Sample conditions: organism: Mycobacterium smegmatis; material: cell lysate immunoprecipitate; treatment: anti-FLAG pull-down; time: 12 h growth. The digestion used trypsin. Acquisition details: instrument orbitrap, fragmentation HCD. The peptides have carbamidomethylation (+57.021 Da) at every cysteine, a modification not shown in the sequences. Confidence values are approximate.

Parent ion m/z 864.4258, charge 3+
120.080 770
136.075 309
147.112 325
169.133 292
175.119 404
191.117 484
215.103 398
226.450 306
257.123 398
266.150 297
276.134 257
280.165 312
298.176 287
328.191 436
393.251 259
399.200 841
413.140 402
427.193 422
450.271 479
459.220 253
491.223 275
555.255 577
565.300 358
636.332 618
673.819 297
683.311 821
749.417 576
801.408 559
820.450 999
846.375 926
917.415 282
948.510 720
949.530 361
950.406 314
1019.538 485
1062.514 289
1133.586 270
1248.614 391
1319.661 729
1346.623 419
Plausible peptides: {"(pyro)-QPAFQQYAQQVADNAQALADGFVK": "99%"}
Modifications: cyclisation to pyroglutamate on the N-terminus
Molecular formula: C116H171N31O37
Calculated mass: 2590.2452 Da
Bonds covered: 17 of 23
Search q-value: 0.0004
Observed mass: 2590.256 Da
Labelled peaks: y8 (820.450), b7 (846.375), a4 (399.200), b6 (683.311), Imm-F (120.080), y13 (1319.661), y9 (948.510), y6 (636.332), b5 (555.255), y7 (749.417), y10 (1019.538), y4 (450.271), b4 (427.193), int. QQ (257.123), y12 (1248.614), y5 (565.300), y1 (147.112), Imm-Y (136.075), b8 (917.415), int. QQYA (491.223), y11 (1133.586), y3 (393.251), int. FQ (276.134)